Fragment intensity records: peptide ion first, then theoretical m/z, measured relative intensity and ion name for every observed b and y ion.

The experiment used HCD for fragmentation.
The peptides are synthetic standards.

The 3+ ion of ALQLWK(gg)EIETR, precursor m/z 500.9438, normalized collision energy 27
175.1190 10 y1+
185.1284 55 b2+
259.6503 6 y4++
276.1666 50 y2+
313.1870 51 b3+
405.2092 86 y3+
426.2711 20 b4+
427.7478 7 b6++
445.2405 65 y6++
492.2691 5 b7++
518.2933 73 y4+
538.2802 99 y7++
594.8222 66 y8++
612.3504 13 b5+
647.3359 100 y5+
658.8515 44 y9++
715.3936 11 y10++
854.4883 3 b6+
889.4738 30 y6+
983.5309 8 b7+
1075.5531 15 y7+
1188.6372 2 y8+

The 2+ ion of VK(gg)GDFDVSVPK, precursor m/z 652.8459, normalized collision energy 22
147.1128 2 y1+
244.1656 100 y2+
342.2136 41 b2+
343.2340 5 y3+
399.2350 3 b3+
430.2660 7 y4+
514.2620 6 b4+
529.3344 13 y5+
603.3117 54 y10++
644.3614 9 y6+
661.3304 3 b5+
776.3574 11 b6+
791.4298 8 y7+
875.4258 8 b7+
906.4567 6 y8+
962.4578 8 b8+
963.4782 100 y9+
1061.5262 54 b9+
1205.6161 1 y10+

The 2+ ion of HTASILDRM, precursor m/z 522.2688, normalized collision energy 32
150.0583 19 y1+
239.1139 69 b2+
306.1594 34 y2+
310.1510 3 b3+
397.1830 3 b4+
421.1864 4 y3+
447.7432 45 b8++
510.2671 3 b5+
534.2704 13 y4+
647.3545 7 y5+
734.3865 31 y6+
805.4236 100 y7+
894.4792 11 b8+
906.4713 94 y8+